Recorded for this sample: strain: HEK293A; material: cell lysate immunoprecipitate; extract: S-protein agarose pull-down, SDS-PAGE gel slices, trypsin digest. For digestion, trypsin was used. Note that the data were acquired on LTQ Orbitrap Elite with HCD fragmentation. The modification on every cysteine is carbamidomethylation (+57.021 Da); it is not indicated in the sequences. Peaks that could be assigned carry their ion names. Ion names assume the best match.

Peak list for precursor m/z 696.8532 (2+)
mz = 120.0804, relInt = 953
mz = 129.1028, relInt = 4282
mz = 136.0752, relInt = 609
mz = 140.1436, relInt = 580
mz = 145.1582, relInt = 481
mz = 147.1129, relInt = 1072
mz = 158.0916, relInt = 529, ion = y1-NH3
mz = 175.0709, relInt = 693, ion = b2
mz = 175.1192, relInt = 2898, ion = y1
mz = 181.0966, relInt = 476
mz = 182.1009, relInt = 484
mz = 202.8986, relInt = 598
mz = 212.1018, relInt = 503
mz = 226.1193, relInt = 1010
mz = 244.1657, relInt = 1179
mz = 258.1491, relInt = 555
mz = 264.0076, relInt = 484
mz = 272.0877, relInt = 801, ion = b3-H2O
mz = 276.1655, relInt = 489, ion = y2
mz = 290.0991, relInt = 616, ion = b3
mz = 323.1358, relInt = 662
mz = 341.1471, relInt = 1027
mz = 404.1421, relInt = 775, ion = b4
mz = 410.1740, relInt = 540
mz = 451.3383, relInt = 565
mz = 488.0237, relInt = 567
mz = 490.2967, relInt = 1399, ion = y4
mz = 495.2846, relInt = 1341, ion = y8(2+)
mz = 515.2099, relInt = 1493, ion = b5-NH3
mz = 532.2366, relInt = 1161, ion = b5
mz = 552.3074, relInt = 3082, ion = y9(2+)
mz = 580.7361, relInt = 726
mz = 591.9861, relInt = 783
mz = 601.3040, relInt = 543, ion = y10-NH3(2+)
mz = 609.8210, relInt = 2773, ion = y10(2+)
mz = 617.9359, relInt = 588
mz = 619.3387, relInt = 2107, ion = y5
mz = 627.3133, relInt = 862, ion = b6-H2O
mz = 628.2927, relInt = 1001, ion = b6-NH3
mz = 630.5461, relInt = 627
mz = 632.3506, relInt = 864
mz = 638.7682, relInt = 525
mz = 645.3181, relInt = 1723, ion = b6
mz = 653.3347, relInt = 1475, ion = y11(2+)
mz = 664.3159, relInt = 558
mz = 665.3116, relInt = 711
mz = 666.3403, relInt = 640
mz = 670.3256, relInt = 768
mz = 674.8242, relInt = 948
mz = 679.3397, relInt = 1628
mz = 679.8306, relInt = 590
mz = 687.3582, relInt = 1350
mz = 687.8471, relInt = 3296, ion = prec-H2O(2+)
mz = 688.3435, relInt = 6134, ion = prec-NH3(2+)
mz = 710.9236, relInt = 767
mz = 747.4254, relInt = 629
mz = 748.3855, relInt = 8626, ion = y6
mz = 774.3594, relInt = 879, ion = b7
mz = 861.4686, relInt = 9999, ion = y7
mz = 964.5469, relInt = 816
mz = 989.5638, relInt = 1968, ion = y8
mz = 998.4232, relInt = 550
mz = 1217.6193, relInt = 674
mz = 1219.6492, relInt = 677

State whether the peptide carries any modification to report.
No modification to report.

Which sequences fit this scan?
{"SSDNKLEETLTR": "firm"}

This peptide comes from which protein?
ATP-dependent RNA helicase DDX50 (DDX50, Q9BQ39), residues 121 to 132.

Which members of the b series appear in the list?
b2, b3, b4, b5, b6 and b7.